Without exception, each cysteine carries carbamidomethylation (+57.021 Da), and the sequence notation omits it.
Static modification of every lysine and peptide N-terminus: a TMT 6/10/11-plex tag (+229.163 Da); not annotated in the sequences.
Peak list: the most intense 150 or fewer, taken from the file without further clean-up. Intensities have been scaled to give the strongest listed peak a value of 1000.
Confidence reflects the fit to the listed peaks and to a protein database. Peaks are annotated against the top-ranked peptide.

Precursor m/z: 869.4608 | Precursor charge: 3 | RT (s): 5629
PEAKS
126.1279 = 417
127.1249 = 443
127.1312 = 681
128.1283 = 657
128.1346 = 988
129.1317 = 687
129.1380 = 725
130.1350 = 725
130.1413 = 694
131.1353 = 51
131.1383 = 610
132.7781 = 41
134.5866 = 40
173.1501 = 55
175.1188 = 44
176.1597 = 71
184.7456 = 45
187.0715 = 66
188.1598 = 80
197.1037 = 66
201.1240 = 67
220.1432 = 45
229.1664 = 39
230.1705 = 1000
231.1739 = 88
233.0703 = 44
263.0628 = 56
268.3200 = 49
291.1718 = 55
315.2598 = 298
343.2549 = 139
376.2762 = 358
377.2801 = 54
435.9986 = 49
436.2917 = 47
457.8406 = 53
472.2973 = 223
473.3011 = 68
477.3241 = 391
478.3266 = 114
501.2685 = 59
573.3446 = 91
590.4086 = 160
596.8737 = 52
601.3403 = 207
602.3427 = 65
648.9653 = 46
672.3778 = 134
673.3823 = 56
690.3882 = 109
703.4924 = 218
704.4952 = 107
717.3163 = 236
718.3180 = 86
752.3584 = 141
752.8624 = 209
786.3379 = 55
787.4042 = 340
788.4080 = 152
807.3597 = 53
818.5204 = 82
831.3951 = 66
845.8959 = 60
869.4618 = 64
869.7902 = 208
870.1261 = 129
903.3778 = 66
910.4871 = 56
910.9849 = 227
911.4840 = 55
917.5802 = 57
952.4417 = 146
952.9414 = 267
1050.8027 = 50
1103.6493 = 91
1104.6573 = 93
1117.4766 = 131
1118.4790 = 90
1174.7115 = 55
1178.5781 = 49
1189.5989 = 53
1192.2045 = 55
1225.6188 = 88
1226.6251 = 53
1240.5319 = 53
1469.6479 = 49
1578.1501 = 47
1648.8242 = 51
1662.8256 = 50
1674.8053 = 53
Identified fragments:
376.2762: y1
477.3241: y2
590.4086: y3
703.4924: y4
818.5204: y5
917.5802: y6
1103.6493: y8
910.4871: y15^2
343.2549: b1
472.2973: b2
601.3403: b3
672.3778: b4
787.4042: b5
752.3584: b12^2
952.4417: b16^2
315.2598: a1
573.3446: a3
869.4618: precursor^3
187.0715: internal AN[+0.9840]
230.1705: tag ion
126.1279: tag reporter
127.1249: tag reporter
127.1312: tag reporter
128.1283: tag reporter
128.1346: tag reporter
129.1317: tag reporter
129.1380: tag reporter
130.1350: tag reporter
130.1413: tag reporter
131.1353: tag reporter
131.1383: tag reporter
231.1739: tag ion+i
377.2801: y1+i
473.3011: b2+i
478.3266: y2+i
602.3427: b3+i
673.3823: b4+i
704.4952: y4+i
752.8624: b12^2+i
788.4080: b5+i
952.9414: b16^2+i
1104.6573: y8+i
Interpretation: IEEAN[+0.9840]GRETTGDGEVDLLTK
Reliability: 99%
Error: +4.5 ppm | Cleavages seen: 12 of 19

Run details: Source organism: Mus musculus. Triton X-100 insoluble spinal cord fraction, EasyPep trypsin/Lys-C digestion, TMT labelling, pooled, high-pH reversed-phase fractionation into 8 fractions, 135 min nanoLC gradient, Orbitrap Fusion Lumos, MS2 at 50k resolution. The protease used was trypsin. The instrument used was Orbitrap Fusion Lumos.